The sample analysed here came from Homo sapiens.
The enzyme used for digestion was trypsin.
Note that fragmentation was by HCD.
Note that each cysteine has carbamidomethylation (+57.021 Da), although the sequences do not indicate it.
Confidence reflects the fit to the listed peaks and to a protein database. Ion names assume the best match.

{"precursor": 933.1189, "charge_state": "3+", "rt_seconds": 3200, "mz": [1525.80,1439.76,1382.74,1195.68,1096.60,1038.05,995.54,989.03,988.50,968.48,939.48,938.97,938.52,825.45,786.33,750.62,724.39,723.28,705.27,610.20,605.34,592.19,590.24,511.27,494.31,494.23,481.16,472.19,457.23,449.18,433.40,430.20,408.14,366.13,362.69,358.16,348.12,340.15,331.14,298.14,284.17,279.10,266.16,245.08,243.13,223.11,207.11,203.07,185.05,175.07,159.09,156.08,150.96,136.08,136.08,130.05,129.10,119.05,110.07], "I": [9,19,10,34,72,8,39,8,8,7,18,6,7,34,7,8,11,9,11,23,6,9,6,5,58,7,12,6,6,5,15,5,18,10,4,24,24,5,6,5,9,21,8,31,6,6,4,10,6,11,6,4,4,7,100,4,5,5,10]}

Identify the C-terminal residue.
That is lysine (K).

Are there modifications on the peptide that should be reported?
Nope.

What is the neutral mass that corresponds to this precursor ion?
That works out to 2796.335 Da: (m/z − 1.00728) × 3.

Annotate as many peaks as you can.
y2 +HK at 284.17 | y4 +PI at 494.31 | y6 +TE at 724.39 | y7 +T at 825.45 | y8 +L at 938.52 | y9 +G at 995.54 | y10 +T at 1096.60 | y11 +V at 1195.68 | y14 +SGW at 1525.80 | y17++ +STY at 938.97 | y18++ +V at 988.50 | y19++ +V at 1038.05 | b2 +DS at 203.07 | b3 +Y at 366.13 | b4 +D at 481.16 | b5 +E at 610.20 | b6 +I at 723.28 | y1-H2O at 129.10 | y2-H2O at 266.16 | y5-H2O at 605.34 | b2-H2O at 185.05 | b3-H2O at 348.12 | b5-H2O at 592.19 | b6-H2O at 705.27 | a2 at 175.07 | EI internal at 243.13 | DE internal at 245.08 | YD internal at 279.10 | SGW internal at 331.14 | DEI internal at 358.16 | YDE internal at 408.14 | DEIV internal at 457.23 | imm H at 110.07 | imm Y at 136.08 | imm W at 159.09

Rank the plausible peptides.
DSYDEIVVSTYSGWVTGLTTEPIHK [very high]

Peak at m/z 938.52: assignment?
At m/z 938.52 the ion is y8, which denotes the last 8 residues (LTTEPIHK), charge 1+.